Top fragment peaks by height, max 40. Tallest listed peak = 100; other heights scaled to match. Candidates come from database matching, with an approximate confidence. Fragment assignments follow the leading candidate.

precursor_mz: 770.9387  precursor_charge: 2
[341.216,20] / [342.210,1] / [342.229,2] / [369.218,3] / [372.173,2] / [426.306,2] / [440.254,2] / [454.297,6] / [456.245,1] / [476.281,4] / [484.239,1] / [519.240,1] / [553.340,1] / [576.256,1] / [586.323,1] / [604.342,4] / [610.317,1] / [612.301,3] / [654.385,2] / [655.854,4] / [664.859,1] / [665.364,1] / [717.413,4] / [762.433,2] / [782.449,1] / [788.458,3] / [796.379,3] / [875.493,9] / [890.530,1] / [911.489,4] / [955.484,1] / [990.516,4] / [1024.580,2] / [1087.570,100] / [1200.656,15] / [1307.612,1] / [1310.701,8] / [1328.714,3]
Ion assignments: y4 (476.281); y5 +Q (604.342); y7 +AL (788.458); y8 +S (875.493); y9 +D (990.516); y10 +P (1087.570); y11 +L (1200.656); y12 +Q (1328.714); y12++ (664.859); b3 +LVQ (341.216); b4 +L (454.297); y5-H2O (586.323); y12-H2O (1310.701); y12-H2O++ (655.854); a4 (426.306); int. PDSAL (484.239); int. PDSALQ (612.301); y12++ M+1 (665.364)
First choice: LVQLPDSALQTISR
Assignment confidence: high
Mods: none
Chemical formula: C67H117N19O22
Monoisotopic mass: 1539.8621 Da
Protein: Hepatocyte growth factor (hgfb, A0A8C7VEH1)
Residues: 34-47
Order not fixed by the main ion series: L1-V2, A8-L9, T11-R14

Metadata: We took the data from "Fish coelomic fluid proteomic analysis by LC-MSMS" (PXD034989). Cleaved with trypsin. Tandem mass spectra were obtained on timsTOF Pro.